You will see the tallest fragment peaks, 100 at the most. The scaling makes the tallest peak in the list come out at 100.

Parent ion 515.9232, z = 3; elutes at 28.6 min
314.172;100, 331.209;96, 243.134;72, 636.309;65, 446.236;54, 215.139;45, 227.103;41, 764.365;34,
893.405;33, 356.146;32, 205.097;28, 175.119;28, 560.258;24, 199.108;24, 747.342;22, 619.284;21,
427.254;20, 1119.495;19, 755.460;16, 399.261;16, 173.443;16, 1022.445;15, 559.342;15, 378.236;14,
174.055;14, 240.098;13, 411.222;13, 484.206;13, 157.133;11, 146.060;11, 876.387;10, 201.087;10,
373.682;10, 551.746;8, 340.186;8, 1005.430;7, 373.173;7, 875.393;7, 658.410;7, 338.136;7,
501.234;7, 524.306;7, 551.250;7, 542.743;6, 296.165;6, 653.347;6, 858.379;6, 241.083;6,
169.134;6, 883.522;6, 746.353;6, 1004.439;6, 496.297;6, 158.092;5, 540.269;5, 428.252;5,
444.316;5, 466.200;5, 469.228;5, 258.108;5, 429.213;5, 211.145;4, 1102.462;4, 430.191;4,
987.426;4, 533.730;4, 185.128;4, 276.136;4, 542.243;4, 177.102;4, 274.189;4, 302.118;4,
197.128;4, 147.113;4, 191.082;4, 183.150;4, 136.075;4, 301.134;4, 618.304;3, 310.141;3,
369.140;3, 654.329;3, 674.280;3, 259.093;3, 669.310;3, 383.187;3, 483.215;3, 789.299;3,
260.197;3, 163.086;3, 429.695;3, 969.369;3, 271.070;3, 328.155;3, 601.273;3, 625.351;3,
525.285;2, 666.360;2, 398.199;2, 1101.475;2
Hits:
  LEALPEEQW(+3.99)DGVR (prob. 90%)
PTMs: oxidation to kynurenine on W9; Theoretical neutral mass: 1544.7471 Da; Intensity explained: 78%; Taxon: Fusobacterium nucleatum; Measured neutral mass: 1544.748 Da; Order not shown by the fragments: L1-E2
Labelled peaks: 175.119 -> y1+, 274.189 -> y2+, 331.209 -> y3+, 446.236 -> y4+, 636.309 -> y5+, 764.365 -> y6+, 893.405 -> y7+, 1022.445 -> y8+, 1119.495 -> y9+, 560.258 -> y9++, 243.134 -> b2+, 314.172 -> b3+, 427.254 -> b4+, 524.306 -> b5+, 653.347 -> b6+, 158.092 -> y1-NH3+, 429.213 -> y4-NH3+, 618.304 -> y5-H2O+, 619.284 -> y5-NH3+, 310.141 -> y5-NH3++, 746.353 -> y6-H2O+, 747.342 -> y6-NH3+, 373.682 -> y6-H2O++, 875.393 -> y7-H2O+, 876.387 -> y7-NH3+, 1004.439 -> y8-H2O+, 1005.430 -> y8-NH3+, 1101.475 -> y9-H2O+, 1102.462 -> y9-NH3+, 551.250 -> y9-H2O++, 551.746 -> y9-NH3++, 296.165 -> b3-H2O+, 215.139 -> a2+, 399.261 -> a4+, 625.351 -> a6+, 157.133 -> internal-AL-CO, 183.150 -> internal-LP-CO, 185.128 -> internal-AL, 199.108 -> internal-PE-CO, 201.087 -> internal-EA, 211.145 -> internal-LP, 227.103 -> internal-PE, 240.098 -> internal-EQ-H2O, 241.083 -> internal-EE-H2O, 258.108 -> internal-EQ, 259.093 -> internal-EE, 338.136 -> internal-PEE-H2O, 340.186 -> internal-LPE, 356.146 -> internal-PEE, 411.222 -> internal-EALP, 469.228 -> internal-LPEE, 484.206 -> internal-PEEQ, 674.280 -> internal-PEEQW(+3.99), 789.299 -> internal-PEEQW(+3.99)D

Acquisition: Species sampled: Fusobacterium nucleatum subsp. nucleatum ATCC 23726. Peptides were generated by digestion with trypsin. Which instrument and fragmentation? Orbitrap Fusion and HCD.